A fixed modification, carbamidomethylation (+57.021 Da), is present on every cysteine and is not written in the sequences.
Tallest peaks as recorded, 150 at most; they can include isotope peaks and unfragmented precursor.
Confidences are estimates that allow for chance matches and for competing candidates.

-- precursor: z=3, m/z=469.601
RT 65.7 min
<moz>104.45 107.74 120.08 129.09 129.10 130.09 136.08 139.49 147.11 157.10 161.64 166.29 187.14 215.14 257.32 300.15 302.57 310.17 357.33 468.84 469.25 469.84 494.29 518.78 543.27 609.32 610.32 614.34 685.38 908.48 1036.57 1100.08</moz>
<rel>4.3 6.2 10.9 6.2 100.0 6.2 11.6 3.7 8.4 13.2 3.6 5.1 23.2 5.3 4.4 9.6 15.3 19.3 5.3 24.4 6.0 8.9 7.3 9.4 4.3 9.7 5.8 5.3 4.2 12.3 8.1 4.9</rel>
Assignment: GVTIKDALDAIYK - firm, 99%
Chemical formula: C64H107N15O20
Theoretical neutral mass: 1405.7817 Da
Intensity explained: 68%
Bonds covered: 8 of 12
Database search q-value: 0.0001
Ions assigned:
129.10,a2
130.09,y1-NH3
136.08,Y immonium
147.11,y1
157.10,b2
187.14,int. TI-CO
215.14,int. TI
300.15,int. DAL
310.17,y2
494.29,y4
518.78,y9++
609.32,y5
610.32,y5 iso1
685.38,b7
908.48,y8
1036.57,y9

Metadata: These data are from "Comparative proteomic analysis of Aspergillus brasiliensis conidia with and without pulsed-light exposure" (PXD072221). Organism: Aspergillus brasiliensis CBS 101740. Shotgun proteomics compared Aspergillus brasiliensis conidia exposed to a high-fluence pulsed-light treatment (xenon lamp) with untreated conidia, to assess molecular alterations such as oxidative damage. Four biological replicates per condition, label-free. Sample details: strain: CBS 101740; material: conidia; treatment: pulsed light; dose: 1.24 J/cm2. Digest: trypsin. Instrument of acquisition: Q Exactive HF.